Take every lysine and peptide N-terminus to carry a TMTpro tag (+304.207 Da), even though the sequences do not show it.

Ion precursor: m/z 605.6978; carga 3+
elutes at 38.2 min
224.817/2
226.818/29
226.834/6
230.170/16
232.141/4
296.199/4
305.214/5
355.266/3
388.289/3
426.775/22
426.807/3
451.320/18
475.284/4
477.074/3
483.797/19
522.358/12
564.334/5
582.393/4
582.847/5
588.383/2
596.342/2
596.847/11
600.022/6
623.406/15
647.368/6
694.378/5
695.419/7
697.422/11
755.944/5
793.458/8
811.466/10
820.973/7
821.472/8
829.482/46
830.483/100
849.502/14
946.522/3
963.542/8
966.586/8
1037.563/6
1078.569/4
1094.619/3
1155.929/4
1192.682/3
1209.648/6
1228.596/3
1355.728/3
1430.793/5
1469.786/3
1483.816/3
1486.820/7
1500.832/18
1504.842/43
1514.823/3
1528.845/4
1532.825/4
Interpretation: KDNPETAK
Confidence: 99%
Mods: only the fixed ones; Chemical formula: C61[13C]21H138N14[15N]6O24; Monoisotopic mass: 1814.0719 Da; Intensity explained: 28%; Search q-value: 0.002; Peptide ends: one end was not made by the enzyme
Ion assignments: 451.320 -> y1+, 522.358 -> y2+, 623.406 -> y3+, 849.502 -> y5+, 963.542 -> y6+, 1078.569 -> y7+, 426.775 -> b2++, 966.586 -> b3+, 483.797 -> b3++, 1192.682 -> b5+, 596.847 -> b5++, 647.368 -> b6++, 946.522 -> y6-NH3+, 475.284 -> b3-NH3++, 600.022 -> parent-NH3+++, 305.214 -> tag ion

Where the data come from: Digestion of the proteins employed trypsin. The instrument used was Orbitrap Fusion Lumos.